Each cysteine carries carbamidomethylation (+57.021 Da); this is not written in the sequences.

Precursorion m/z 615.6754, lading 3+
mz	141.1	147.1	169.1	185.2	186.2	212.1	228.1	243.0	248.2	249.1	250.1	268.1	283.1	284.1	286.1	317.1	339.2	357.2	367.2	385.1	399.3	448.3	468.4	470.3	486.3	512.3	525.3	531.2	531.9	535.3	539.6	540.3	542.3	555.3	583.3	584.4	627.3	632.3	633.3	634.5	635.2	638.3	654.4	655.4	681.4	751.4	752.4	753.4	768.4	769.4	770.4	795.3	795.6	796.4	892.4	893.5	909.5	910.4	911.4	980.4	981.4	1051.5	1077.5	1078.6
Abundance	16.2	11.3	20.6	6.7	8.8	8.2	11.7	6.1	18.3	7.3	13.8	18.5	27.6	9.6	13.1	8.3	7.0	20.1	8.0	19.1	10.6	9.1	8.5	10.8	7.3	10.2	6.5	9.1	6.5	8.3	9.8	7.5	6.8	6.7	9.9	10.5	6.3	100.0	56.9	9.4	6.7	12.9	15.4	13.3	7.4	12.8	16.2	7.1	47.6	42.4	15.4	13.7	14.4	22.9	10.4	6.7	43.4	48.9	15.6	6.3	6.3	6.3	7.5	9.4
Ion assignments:
* 147.1 = y1
* 248.2 = y2
* 448.3 = y4
* 535.3 = y5
* 632.3 = y6
* 909.5 = y8
* 980.4 = y9
* 1077.5 = y10
* 539.6 = y10++
* 228.1 = b2
* 357.2 = b3
* 470.3 = b4
* 583.3 = b5
* 654.4 = b6
* 768.4 = b7
* 892.4 = y8-NH3
* 339.2 = b3-H2O
* 751.4 = b7-NH3
* 893.5 = y8-NH3 13C
Proposed sequence: VKELLANPANYPSTVTK
Estimated probability: 99%
Competing matches: none found
Mods: none | Chemical formula: C83H137N21O26 | Theoretical neutral mass: 1844.0044 Da | Error: +0.0 ppm | Matched intensity: 37% | Backbone bonds with an ion: 13 of 16 | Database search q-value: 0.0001 | Residues the ladder does not order: V1-K2, N10-Y11, T14-V15

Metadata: Material from Mus musculus was analysed. Digestion was done with trypsin. Fragment masses are of low resolution, good to about 0.5 m/z.